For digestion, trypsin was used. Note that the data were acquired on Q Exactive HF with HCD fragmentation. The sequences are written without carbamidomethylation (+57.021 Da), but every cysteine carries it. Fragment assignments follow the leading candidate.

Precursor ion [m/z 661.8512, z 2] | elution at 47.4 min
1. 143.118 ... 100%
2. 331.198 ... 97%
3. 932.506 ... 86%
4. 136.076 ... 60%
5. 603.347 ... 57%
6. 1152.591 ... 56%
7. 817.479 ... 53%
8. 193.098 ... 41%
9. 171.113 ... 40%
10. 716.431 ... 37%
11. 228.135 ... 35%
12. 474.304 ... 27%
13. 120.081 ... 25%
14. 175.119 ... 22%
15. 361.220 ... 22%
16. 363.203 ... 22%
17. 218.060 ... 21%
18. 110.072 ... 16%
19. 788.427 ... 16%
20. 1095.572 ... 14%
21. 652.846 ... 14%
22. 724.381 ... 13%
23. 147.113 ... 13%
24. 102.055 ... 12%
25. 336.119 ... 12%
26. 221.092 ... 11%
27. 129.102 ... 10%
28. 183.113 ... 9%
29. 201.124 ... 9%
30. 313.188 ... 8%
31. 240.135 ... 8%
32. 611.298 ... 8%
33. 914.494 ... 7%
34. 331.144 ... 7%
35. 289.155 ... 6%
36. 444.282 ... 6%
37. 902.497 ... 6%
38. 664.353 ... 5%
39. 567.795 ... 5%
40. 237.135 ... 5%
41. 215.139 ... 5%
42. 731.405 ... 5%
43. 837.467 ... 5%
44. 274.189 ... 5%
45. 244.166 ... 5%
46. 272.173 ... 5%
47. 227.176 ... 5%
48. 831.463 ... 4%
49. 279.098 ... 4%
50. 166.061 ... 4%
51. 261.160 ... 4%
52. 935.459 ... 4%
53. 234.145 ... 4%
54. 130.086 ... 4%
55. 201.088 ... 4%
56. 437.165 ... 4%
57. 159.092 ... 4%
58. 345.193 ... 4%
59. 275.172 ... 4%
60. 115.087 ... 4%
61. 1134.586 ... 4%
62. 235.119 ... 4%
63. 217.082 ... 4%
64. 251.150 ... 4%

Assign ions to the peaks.
immonium E = 102.06; immonium Y = 136.08; a2 = 143.12; b2 = 171.11; y1 = 175.12; internal LS-H2O = 183.11; internal GY-CO = 193.10; internal LS = 201.12; internal TL = 215.14; internal DT = 217.08; internal GY = 221.09; b3 = 228.14; y2 = 274.19; internal YD = 279.10; internal GYD = 336.12; y3 = 361.22; internal GYDT = 437.17; y4 = 474.30; y10-H2O^2 = 567.80; y5 = 603.35; precursor-H2O^2 = 652.85; y6 = 716.43; y7 = 817.48; y8-H2O = 914.49; y8 = 932.51; y9 = 1095.57; y10-H2O = 1134.59; y10 = 1152.59

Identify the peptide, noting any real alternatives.
GLGYDTLELSVR (confident)

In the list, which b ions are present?
b2 and b3.